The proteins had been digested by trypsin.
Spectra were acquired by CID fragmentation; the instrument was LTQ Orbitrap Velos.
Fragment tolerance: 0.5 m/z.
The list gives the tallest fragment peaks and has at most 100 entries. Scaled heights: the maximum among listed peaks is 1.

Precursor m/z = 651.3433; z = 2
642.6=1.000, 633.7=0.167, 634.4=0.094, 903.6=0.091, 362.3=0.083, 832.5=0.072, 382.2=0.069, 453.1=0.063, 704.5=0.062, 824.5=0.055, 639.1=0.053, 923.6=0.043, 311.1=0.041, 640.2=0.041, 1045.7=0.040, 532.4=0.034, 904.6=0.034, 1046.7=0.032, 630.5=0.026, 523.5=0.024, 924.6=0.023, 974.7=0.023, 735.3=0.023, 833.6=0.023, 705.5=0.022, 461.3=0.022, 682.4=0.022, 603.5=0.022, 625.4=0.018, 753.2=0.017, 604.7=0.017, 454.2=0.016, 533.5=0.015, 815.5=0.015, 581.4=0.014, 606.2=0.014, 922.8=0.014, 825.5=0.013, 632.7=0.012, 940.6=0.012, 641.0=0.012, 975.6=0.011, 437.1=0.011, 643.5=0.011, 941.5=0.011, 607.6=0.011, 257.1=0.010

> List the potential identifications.
QQAAAQTAAVSQK - 99%

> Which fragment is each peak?
311.1 → b3-NH3
362.3 → y3
382.2 → b4-NH3
461.3 → y4
523.5 → y11²⁺
532.4 → y5
533.5 → y5 iso1
603.5 → y6
642.6 → parent-H2O²⁺
682.4 → b7-NH3
704.5 → y7
705.5 → y7 iso1
824.5 → b9-NH3
825.5 → b9-NH3 iso1
832.5 → y8
833.6 → y8 iso1
903.6 → y9
904.6 → y9 iso1
923.6 → b10-NH3
924.6 → b10-NH3 iso1
974.7 → y10
975.6 → y10 iso1
1045.7 → y11
1046.7 → y11 iso1